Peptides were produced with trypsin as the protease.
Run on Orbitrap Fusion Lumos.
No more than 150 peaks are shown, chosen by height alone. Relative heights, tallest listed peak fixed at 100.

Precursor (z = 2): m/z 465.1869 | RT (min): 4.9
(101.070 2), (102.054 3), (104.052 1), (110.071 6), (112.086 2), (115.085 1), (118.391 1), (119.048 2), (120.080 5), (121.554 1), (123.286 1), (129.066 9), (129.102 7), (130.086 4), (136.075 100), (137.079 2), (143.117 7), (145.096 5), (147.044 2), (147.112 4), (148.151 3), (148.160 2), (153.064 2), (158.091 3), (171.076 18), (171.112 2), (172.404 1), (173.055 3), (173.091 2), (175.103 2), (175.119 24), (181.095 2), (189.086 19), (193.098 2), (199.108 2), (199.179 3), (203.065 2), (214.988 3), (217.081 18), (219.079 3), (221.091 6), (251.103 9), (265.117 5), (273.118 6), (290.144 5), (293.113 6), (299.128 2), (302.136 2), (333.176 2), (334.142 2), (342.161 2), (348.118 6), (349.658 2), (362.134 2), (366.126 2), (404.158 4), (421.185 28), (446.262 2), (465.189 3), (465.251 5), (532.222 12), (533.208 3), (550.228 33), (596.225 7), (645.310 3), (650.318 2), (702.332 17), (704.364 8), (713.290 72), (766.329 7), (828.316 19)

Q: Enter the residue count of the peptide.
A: It contains 7 residues.

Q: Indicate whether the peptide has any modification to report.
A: No, nothing to report.

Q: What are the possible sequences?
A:
- TDYEMDR, probability 0.99

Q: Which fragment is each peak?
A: imm. E = 102.05, imm. M = 104.05, imm. R-NH3 = 112.09, imm. Y = 136.08, imm. Y 13C = 137.08, y1-NH3 = 158.09, y1 = 175.12, a2 = 189.09, b2 = 217.08, int(YE-CO) = 265.12, y2-NH3 = 273.12, y2 = 290.14, int(YE) = 293.11, b3-H2O = 362.13, y3-NH3 = 404.16, y3 = 421.19, p(2+) = 465.19, y4-H2O = 532.22, y4 = 550.23, y5 = 713.29, y6 = 828.32

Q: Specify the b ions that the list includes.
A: b2.

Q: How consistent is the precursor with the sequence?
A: The theoretical m/z is 465.1871, which gives an error of -0.4 ppm.

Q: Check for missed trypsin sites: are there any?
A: Zero.

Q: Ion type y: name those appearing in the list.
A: y1, y2, y3, y4, y5 and y6.